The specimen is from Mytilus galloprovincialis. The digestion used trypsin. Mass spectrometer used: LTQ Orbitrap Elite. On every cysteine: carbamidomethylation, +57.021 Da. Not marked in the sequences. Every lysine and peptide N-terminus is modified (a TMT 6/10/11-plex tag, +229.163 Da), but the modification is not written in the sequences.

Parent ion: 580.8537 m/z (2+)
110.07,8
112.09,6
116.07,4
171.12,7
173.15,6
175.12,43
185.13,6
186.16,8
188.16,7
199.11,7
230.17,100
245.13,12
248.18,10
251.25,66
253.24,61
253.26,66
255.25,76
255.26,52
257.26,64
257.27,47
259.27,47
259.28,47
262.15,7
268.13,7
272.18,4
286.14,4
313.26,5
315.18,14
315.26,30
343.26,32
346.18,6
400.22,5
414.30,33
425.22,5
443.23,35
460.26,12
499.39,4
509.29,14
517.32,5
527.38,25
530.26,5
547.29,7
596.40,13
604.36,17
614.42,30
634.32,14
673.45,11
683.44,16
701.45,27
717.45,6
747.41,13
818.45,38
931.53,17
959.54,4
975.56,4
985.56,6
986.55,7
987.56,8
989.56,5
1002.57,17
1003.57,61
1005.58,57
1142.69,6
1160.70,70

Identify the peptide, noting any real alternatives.
IALSSPTSR
Certainty: probable

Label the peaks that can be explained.
mz,ion
112.09,imm(R-17)
175.12,y1
230.17,intact tag
245.13,y2-17
262.15,y2
268.13,internal-SPT-18
286.14,internal-SPT
315.26,a1
343.26,b1
346.18,y3-17
414.30,b2
443.23,y4-17
460.26,y4
499.39,a3
527.38,b3
530.26,y5-17
547.29,y5
596.40,b4-18
614.42,b4
634.32,y6
673.45,a5
683.44,b5-18
701.45,b5
747.41,y7
818.45,y8
1160.70,p

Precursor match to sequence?
By calculation the m/z is 580.8455, which means an error of +14.2 ppm.

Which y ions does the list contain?
y1, y2, y4, y5, y6, y7 and y8.

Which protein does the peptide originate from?
Vitellinogen open beta-sheet domain-containing protein (MGAL_10B011716, A0A8B6HL13), residues 1078 to 1086; number of other genes with the same peptide: 1.

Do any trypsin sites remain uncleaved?
Count: 0.